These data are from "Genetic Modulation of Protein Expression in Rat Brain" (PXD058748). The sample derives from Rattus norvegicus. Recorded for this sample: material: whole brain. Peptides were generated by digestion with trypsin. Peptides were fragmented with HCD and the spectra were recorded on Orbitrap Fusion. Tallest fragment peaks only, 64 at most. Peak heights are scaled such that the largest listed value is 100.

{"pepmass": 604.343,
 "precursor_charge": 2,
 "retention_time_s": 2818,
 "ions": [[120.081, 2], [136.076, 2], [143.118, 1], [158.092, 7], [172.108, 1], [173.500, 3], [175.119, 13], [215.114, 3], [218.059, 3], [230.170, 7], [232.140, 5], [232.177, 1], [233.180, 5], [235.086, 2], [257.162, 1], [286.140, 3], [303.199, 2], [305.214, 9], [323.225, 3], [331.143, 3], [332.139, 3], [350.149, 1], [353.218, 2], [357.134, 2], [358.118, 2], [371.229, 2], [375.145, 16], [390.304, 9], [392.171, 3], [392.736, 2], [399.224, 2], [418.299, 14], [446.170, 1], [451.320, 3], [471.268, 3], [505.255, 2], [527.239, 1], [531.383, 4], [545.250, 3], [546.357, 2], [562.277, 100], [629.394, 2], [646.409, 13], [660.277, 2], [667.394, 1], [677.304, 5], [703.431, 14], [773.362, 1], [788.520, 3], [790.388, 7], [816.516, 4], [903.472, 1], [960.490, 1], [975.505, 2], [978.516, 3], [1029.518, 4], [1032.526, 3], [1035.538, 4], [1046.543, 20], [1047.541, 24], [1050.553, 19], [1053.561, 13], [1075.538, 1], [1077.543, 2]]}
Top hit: [+304.2071]-IIDGIC[+57.0215]GR (very strong)
Mods: a TMTpro tag on the N-terminus and carbamidomethylation on C6 | Calculated mass: 1206.6715 Da | Intensity explained: 62% | Source protein: COMM domain containing 8 (Commd8, B0K015) | Organism: Rattus norvegicus | Stretches of unproven order: none
Peak assignments: 562.277 = y5+ | 375.145 = y3-NH3+ | 418.299 = b1+ | 703.431 = b4+ | 175.119 = y1+ | 646.409 = b3+ | 390.304 = a1+ | 305.214 = intact tag | 158.092 = y1-NH3+ | 790.388 = y7+ | 232.140 = y2+ | 677.304 = y6+ | 531.383 = b2+ | 816.516 = b5+ | 331.143 = int(GIC[+57.0215]) | 218.059 = int(C[+57.0215]G) | 392.171 = y3+ | 788.520 = a5+ | 545.250 = y5-NH3+ | 286.140 = int(IDG) | 215.114 = y2-NH3+ | 660.277 = y6-NH3+ | 399.224 = int(IDGI) | 505.255 = y4+ | 446.170 = int(DGIC[+57.0215]) | 773.362 = y7-NH3+